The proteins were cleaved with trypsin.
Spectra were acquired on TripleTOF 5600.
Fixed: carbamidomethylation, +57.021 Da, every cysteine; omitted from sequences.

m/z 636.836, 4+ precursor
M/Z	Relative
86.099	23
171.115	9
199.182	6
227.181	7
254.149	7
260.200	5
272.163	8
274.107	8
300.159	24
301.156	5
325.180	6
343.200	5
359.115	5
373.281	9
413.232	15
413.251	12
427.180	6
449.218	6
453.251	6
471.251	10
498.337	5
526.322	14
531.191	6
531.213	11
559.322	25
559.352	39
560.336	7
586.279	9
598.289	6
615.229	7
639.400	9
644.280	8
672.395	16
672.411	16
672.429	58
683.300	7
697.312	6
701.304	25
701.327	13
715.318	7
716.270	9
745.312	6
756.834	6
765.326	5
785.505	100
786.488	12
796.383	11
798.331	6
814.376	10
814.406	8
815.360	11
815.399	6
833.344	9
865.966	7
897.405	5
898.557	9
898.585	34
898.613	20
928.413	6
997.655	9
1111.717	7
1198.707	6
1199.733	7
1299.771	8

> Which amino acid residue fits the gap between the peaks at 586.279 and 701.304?
Gap of 115.025 observed, consistent with residue mass 115.027 for aspartate (D).

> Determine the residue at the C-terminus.
Lysine (K).

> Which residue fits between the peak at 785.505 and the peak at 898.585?
Difference 113.080, in line with leucine or isoleucine (L/I) (residue mass 113.084).

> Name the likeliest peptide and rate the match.
VATAQDDITGDGTTSNVLIIGELLK (99%)

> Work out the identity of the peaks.
* 785.51 = y7
* 672.43 = y6
* 559.35 = y5
* 898.59 = y8
* 701.30 = b7
* 86.10 = imm(L/I)
* 796.38 = b8-H2O
* 471.25 = b5
* 997.66 = y9
* 373.28 = y3
* 586.28 = b6
* 171.12 = b2
* 1299.77 = y12
* 272.16 = b3
* 814.41 = b8
* 865.97 = y17^2+
* 683.30 = b7-H2O
* 254.15 = b3-H2O
* 1111.72 = y10
* 453.25 = b5-H2O
* 343.20 = b4
* 260.20 = y2